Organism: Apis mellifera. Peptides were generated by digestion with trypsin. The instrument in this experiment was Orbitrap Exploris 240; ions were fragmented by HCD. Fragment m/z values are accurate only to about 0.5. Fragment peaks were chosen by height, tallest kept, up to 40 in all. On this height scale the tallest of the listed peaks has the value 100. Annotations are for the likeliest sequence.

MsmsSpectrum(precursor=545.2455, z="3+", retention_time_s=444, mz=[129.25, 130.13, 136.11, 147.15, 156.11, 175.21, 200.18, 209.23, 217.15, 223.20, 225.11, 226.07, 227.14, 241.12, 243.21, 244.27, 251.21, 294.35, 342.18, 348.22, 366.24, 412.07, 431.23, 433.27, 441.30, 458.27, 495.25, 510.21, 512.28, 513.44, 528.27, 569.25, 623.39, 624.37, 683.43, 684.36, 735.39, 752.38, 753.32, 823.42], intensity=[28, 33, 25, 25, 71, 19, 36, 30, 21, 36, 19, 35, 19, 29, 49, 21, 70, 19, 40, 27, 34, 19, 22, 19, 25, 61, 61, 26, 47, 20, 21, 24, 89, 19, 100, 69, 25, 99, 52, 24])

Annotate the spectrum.
683.43 (y(6)) | 752.38 (b(6)) | 623.39 (b(5)) | 156.11 (y(1)) | 251.21 (b(2)) | 458.27 (y(4)) | 495.25 (b(4)) | 753.32 (b(6)+i) | 243.21 (y(2)) | 342.18 (y(6)²⁺) | 223.20 (a(2)) | 366.24 (b(3)) | 348.22 (b(3)-H2O) | 735.39 (b(6)-NH3) | 569.25 (y(5)-NH3) | 823.42 (b(7)) | 225.11 (y(2)-H2O) | 412.07 (b(7)²⁺) | 624.37 (b(5)+i)

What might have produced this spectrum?
  HLDEQEAQPQSQSH (confidence 0.99)

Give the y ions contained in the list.
y1, y2, y4 and y6.

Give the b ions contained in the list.
b2, b3, b4, b5, b6 and b7.

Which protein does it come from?
Box A-binding factor isoform X1 (LOC725422, A0A7M7IIB7), residues 386 to 399.